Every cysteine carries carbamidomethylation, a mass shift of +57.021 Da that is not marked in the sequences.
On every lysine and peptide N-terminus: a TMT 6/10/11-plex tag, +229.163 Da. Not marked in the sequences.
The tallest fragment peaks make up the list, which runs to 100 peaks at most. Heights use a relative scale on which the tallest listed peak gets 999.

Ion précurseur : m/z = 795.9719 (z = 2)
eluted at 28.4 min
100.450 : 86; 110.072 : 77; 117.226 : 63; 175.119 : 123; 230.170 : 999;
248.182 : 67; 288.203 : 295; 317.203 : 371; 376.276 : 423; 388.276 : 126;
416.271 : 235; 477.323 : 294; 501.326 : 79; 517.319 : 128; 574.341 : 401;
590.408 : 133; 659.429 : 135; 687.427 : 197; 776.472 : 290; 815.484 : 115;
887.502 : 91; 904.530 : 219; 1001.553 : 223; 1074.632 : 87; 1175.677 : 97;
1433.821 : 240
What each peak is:
376.276 y1+ +K
477.323 y2+ +T
590.408 y3+ +L
776.472 y5+ +GE
904.530 y6+ +Q
1074.632 y8+ +GI
1175.677 y9+ +T
317.203 b1+ +S
416.271 b2+ +V
517.319 b3+ +T
574.341 b4+ +G
687.427 b5+ +I
815.484 b6+ +Q
1001.553 b8+ +GE
887.502 y6-NH3+
388.276 a2+
659.429 a5+
230.170 whole tag
Leading candidate: SVTGIQGELTK
Confidence in the match: 99%
Bond coverage: 9 of 10; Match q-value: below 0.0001; Protein: Caveolae-associated protein 1b (cavin1b, A6NA21); Observed mass: 1589.929 Da

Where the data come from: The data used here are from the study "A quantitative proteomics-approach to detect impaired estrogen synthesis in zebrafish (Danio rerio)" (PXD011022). The biological material was derived from Danio rerio. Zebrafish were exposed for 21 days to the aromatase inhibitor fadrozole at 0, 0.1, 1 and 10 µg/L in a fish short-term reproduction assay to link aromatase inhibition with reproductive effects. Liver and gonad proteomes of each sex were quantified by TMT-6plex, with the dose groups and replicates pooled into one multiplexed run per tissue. The sample: material: testis; time: 21 days exposure. Proteolysis: trypsin. Acquired on Q Exactive.